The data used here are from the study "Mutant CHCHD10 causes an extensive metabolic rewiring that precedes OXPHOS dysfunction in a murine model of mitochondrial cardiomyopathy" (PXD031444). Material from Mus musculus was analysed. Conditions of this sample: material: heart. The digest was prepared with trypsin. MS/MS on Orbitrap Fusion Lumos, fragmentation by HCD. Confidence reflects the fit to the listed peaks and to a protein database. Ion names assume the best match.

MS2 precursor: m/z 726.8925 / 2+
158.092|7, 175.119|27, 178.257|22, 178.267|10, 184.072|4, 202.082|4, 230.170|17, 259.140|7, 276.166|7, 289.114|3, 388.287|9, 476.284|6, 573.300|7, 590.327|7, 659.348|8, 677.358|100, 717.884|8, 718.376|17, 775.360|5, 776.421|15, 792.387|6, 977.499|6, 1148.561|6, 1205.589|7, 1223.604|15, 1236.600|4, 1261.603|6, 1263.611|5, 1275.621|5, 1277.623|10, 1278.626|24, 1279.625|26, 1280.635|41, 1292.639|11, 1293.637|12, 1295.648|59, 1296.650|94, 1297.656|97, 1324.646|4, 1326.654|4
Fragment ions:
175.119 y1 +R
276.166 y2 +T
476.284 y4 +SL
590.327 y5 +N
677.358 y6 +S
792.387 y7 +D
776.421 b4
977.499 b6 +SN
158.092 y1-NH3
259.140 y2-NH3
573.300 y5-NH3
659.348 y6-H2O
775.360 y7-NH3
717.884 precursor-H2O++
718.376 precursor-NH3++
289.114 internal SNS
Leading candidate: NNK[TMTpro]DSNSLTR (prob. 99%)
Molecular formula: C52[13C]7H102N18[15N]2O22 | Calculated mass: 1451.7653 Da | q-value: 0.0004